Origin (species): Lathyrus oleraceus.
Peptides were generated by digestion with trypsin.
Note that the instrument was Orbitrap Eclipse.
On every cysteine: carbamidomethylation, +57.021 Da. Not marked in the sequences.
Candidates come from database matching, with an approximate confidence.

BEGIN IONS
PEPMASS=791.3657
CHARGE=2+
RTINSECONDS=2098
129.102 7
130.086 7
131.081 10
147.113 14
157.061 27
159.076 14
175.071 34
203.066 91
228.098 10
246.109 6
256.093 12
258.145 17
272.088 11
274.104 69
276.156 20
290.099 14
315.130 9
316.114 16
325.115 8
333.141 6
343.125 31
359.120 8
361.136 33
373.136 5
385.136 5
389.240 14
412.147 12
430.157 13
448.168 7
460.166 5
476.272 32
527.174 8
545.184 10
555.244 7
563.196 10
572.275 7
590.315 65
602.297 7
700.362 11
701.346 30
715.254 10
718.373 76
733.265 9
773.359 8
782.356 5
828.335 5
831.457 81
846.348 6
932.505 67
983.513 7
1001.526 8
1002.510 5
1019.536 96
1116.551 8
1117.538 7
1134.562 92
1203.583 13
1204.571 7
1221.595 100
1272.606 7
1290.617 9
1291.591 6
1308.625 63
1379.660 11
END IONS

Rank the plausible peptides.
SDASSDSTLQNSLEK
Confidence: 0.99

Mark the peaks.
1221.595 (y11), 1019.536 (y9), 1134.562 (y10), 203.066 (b2), 831.457 (y7), 718.373 (y6), 274.104 (b3), 932.505 (y8), 590.315 (y5), 1308.625 (y12), 175.071 (a2), 361.136 (b4), 476.272 (y4), 343.125 (b4-H2O), 701.346 (y6-NH3), 276.156 (y2), 258.145 (y2-H2O), 159.076 (AS internal), 147.113 (y1), 389.240 (y3), 290.099 (SSD internal), 1203.583 (y11-H2O), 430.157 (b5-H2O), 256.093 (b3-H2O), 700.362 (y6-H2O), 272.088 (SSD-H2O internal), 1379.660 (y13), 545.184 (b6-H2O), 131.081 (AS-CO internal), 563.196 (b6), 733.265 (b8-H2O), 1290.617 (y12-H2O), 1001.526 (y9-H2O), 1116.551 (y10-H2O), 129.102 (y1-H2O), 130.086 (y1-NH3), 602.297 (y11-H2O²⁺), 1204.571 (y11-NH3), 1117.538 (y10-NH3), 448.168 (b5), 333.141 (a4), 246.109 (a3), 846.348 (b9-H2O), 1291.591 (y12-NH3), 1002.510 (y9-NH3), 782.356 (prec-H2O²⁺)

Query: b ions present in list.
b2, b3, b4, b5 and b6.

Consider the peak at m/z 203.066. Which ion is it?
The ion observed at m/z 203.066 is b2. It represents the first 2 residues (SD), charge 1+.

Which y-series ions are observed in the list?
y1, y2, y3, y4, y5, y6, y7, y8, y9, y10, y11, y12 and y13.